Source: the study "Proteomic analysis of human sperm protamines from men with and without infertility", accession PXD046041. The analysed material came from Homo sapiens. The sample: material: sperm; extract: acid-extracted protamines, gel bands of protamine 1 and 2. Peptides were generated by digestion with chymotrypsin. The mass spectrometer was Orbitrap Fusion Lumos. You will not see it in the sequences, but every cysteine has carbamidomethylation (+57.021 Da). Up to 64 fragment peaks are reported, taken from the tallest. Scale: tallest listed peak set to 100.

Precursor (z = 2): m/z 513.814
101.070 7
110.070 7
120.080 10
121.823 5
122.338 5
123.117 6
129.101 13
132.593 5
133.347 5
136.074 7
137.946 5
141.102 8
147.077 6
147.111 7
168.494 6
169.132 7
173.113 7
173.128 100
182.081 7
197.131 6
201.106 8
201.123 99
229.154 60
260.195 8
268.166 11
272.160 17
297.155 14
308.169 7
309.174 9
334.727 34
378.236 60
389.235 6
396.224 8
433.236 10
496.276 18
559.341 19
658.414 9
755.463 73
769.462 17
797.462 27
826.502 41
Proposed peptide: SLAPVAVELK
Posterior probability: 99%
Modifications: none
Chemical formula: C47H83N11O14
Bond coverage: 7 of 9
Measured neutral mass: 1025.613 Da
What each peak is: 147.111 y1, 260.195 y2, 389.235 y3, 559.341 y5, 658.414 y6, 755.463 y7, 378.236 y7^2, 826.502 y8, 201.123 b2, 272.160 b3, 129.101 y1-18, 173.128 a2, 268.166 int(APV), 496.276 int(PVAVE)